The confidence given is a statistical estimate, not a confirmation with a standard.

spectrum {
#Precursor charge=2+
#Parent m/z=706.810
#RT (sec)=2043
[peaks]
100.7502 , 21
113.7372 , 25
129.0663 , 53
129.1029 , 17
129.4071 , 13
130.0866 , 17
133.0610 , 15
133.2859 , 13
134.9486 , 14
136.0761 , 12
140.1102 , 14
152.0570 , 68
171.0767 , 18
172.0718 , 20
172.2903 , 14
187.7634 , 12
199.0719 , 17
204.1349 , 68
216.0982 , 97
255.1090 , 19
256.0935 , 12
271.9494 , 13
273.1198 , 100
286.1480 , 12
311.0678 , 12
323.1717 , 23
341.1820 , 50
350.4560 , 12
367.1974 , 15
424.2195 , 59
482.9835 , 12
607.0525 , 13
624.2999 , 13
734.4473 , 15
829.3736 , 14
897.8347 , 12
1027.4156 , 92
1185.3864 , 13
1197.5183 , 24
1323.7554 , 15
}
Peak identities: 129.0663 int. AG, 129.1029 y1-H2O, 130.0866 y1-NH3, 136.0761 immonium Y, 172.0718 int. NG, 199.0719 b2-NH3, 204.1349 y2, 216.0982 b2, 255.1090 b3-H2O, 256.0935 b3-NH3, 273.1198 b3, 367.1974 y3, 424.2195 y4, 624.2999 y6, 1027.4156 y9, 1197.5183 y11
Top hit: TNGIDC(cam)QEAGYGK
Confidence in the match: near certain, 99%
Could also be: none
PTMs: carbamidomethylation on C6
Monoisotopic mass: 1411.6038 Da
Intensity explained: 59%
Bonds covered: 7 of 12
Observed mass: 1411.605 Da

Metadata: Proteins were cut into peptides with trypsin. Run on Q Exactive.